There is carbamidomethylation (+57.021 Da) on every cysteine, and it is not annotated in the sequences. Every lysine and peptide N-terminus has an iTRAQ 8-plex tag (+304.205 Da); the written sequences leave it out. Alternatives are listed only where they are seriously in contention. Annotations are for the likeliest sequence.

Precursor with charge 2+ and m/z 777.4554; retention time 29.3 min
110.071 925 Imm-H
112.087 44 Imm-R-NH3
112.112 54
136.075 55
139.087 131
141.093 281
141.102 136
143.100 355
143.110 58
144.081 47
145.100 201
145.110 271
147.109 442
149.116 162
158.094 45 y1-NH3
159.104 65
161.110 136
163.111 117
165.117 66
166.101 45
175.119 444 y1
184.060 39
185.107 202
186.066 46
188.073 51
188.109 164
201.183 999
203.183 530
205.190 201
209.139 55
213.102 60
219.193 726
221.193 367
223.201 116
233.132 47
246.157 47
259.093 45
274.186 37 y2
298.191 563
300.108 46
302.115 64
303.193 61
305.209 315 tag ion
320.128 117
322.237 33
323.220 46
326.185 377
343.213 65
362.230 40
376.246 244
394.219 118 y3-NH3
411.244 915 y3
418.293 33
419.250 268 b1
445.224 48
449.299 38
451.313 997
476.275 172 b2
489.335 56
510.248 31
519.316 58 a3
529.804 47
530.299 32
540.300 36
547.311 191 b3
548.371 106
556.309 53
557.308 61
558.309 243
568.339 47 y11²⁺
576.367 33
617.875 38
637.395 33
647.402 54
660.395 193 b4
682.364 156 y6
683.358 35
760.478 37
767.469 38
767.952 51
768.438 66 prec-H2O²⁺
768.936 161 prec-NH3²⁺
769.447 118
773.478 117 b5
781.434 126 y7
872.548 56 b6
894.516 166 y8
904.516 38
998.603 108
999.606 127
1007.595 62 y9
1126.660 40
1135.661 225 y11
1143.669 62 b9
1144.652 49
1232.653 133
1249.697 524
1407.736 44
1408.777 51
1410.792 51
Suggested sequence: NGALLVGVDHVR, probability 99%
Mods: only the fixed ones
Monoisotopic mass: 1552.8992 Da
Intensity explained: 30%
Neutral mass: 1552.896 Da
Stretches of unproven order: G7-D9

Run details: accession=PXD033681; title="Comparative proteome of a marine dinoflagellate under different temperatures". In terms of species, the sample is from Prorocentrum donghaiense. Sample conditions: material: cells; medium: K medium in filtered seawater (30 psu); itraq mix: 19, 22, 25 and 28 °C, two biological replicates each. Digestion: trypsin. Spectra were acquired by HCD fragmentation; the instrument was Q Exactive.